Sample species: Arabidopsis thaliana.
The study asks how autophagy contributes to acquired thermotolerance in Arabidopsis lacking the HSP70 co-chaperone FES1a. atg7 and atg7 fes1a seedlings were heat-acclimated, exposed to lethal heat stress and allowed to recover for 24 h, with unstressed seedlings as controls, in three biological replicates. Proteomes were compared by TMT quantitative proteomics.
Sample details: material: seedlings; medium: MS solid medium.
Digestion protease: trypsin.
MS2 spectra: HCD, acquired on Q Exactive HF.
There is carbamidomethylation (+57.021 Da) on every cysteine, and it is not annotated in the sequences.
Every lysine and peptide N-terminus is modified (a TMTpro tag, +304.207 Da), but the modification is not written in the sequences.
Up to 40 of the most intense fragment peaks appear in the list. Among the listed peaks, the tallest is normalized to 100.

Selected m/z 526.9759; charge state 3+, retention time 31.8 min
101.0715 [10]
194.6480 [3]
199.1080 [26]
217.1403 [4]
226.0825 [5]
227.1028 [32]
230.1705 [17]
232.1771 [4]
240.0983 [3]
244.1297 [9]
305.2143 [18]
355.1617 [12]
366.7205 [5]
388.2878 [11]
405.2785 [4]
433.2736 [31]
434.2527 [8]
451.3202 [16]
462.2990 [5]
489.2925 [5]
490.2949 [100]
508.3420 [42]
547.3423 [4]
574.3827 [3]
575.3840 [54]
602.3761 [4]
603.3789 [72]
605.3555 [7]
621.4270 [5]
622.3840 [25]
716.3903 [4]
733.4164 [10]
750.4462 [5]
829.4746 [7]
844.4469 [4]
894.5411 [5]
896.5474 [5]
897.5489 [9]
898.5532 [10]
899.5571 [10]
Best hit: QGLPEQNGK, 0.99
PTMs: only the fixed ones; Molecular formula: C56[13C]14H117N15[15N]4O21; Precursor error: +2.3 ppm; Intensity explained: 78%; Backbone bonds with an ion: 7 of 8; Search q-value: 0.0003; Stretches of unproven order: P4-E5
Annotated peaks: [(451.3202, "y(1)"), (508.3420, "y(2)"), (622.3840, "y(3)"), (750.4462, "y(4)"), (433.2736, "b(1)"), (490.2949, "b(2)"), (603.3789, "b(3)"), (829.4746, "b(5)"), (605.3555, "y(3)-NH3"), (733.4164, "y(4)-NH3"), (405.2785, "a(1)"), (462.2990, "a(2)"), (575.3840, "a(3)"), (199.1080, "int PE-CO"), (227.1028, "int PE"), (355.1617, "int PEQ"), (101.0715, "imm Q"), (305.2143, "tag ion")]